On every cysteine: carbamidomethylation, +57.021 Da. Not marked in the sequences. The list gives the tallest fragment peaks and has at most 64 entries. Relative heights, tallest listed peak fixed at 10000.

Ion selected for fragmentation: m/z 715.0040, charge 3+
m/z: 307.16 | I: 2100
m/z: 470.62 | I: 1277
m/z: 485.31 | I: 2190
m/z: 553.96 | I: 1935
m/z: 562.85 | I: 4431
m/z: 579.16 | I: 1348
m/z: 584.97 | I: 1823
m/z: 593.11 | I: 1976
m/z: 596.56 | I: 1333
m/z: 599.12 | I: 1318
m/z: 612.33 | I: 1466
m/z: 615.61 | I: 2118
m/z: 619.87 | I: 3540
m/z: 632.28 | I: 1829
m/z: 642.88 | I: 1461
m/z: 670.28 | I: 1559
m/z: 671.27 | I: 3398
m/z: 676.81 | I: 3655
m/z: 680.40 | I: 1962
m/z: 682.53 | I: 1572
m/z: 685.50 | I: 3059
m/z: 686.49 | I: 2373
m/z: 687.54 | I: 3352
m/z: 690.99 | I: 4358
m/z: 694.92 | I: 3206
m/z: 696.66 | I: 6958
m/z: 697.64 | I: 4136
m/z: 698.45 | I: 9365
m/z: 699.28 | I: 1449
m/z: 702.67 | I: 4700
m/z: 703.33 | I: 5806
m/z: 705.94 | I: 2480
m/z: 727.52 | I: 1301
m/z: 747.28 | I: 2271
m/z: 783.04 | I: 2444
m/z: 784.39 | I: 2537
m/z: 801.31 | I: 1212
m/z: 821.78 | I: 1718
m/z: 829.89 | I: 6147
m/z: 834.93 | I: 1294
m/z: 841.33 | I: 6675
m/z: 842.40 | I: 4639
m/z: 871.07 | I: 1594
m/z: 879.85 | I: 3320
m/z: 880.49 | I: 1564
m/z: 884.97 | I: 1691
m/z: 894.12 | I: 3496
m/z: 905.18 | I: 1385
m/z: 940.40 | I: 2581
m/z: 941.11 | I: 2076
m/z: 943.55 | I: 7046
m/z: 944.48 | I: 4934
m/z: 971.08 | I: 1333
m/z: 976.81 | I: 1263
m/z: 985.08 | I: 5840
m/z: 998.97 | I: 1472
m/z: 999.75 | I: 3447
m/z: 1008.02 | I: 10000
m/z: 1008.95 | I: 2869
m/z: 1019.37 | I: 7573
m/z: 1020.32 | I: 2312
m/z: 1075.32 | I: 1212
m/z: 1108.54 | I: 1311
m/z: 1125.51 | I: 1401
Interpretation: KEGAVFDGTNPSVGGDHYHR (99%)
Mods: none
Molecular formula: C92H135N29O31
Calculated mass: 2141.9879 Da
Precursor mass error: +1.1 ppm
Bonds covered: 16 of 19
Observed mass: 2141.990 Da
Explained peaks: 485.31 (b5), 553.96 (y10-H2O++ or y15+++), 562.85 (y10++), 612.33 (y4), 619.87 (y11++), 632.28 (b6), 642.88 (b13-H2O++), 670.28 (y12++), 680.40 (b14++), 727.52 (y5), 747.28 (b7), 784.39 (y6), 829.89 (y15++), 834.93 (b17++), 841.33 (y7), 842.40 (y7 M+1), 879.85 (y16++), 940.40 (y8), 943.55 (y18++), 985.08 (b19++), 1008.02 (y19++), 1019.37 (b10), 1020.32 (b10 M+1)

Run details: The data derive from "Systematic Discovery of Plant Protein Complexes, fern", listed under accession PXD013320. Sample species: Ceratopteris richardii. The digestion used trypsin. Instrument = Orbitrap Fusion. Fragment tolerance: 0.5 m/z.